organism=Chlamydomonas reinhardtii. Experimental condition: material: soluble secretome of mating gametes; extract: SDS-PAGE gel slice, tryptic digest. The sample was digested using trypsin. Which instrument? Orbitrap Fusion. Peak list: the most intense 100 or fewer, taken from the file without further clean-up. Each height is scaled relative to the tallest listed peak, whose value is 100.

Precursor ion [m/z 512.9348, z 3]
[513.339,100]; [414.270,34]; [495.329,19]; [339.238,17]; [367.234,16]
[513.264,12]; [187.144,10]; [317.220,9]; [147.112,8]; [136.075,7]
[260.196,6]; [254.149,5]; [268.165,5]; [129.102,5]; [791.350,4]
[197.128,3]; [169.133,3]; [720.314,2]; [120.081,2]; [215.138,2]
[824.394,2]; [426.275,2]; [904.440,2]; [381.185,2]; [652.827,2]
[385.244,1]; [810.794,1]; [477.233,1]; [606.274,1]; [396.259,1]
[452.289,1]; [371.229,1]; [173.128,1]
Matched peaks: 187.144 a2; 147.112 y1; 136.075 Y immonium; 129.102 y1-H2O; 791.350 y7; 197.128 b2-H2O; 720.314 y6; 215.138 b2; 904.440 y8; 652.827 y12-H2O++; 477.233 y4; 606.274 y5; 452.289 b5-H2O; 371.229 b4
First choice: TIVGVYIANEENSK
Confidence in the match: high
Competing matches: none
Modified residues: none; Error: -0.4 ppm; Explained intensity: 17%; Protein's organism: Chlamydomonas reinhardtii; Precursor neutral mass: 1535.783 Da; Order not shown by the fragments: T1-I2, V3-G4, V5-Y6, E11-S13